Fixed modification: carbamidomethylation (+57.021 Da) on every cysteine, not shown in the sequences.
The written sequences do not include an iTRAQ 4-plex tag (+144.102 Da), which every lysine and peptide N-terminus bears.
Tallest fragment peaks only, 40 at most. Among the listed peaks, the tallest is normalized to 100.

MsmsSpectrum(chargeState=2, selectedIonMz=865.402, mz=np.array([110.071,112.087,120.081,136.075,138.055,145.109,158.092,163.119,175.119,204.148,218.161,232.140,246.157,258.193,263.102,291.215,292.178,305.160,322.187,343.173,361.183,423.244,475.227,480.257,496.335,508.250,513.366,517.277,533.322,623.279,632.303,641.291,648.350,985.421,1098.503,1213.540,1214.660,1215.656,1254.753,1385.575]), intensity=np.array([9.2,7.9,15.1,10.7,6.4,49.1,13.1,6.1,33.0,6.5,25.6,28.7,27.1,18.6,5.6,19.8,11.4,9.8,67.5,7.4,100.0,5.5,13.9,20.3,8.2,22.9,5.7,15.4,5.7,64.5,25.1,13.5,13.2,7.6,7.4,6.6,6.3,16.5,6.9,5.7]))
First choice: SLGDDISSETSGDFR, secure, 99%
Chemical formula: C68[13C]3H112N19[15N]O30 | Backbone bonds with an ion: 7 of 14 | Protein: Annexin A3 (Anxa3, O35639) | Protein positions: 139-153 | Taxon: Mus musculus
Explained peaks:
ion	m/z
imm. R-NH3	112.087
imm. F	120.081
whole tag	145.109
y1-NH3	158.092
y1	175.119
a1	204.148
b1	232.140
y2-NH3	305.160
y2	322.187
b4	517.277
b5	632.303
y9	985.421
y10	1098.503
y11	1213.540
y13	1385.575

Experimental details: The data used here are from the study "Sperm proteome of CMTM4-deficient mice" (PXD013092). The biological material was derived from Mus musculus. Conditions of this sample: material: sperm; itraq mix: Cmtm4 knockout and wild type. For digestion, trypsin was used. The mass spectrometer used for acquisition was Q Exactive.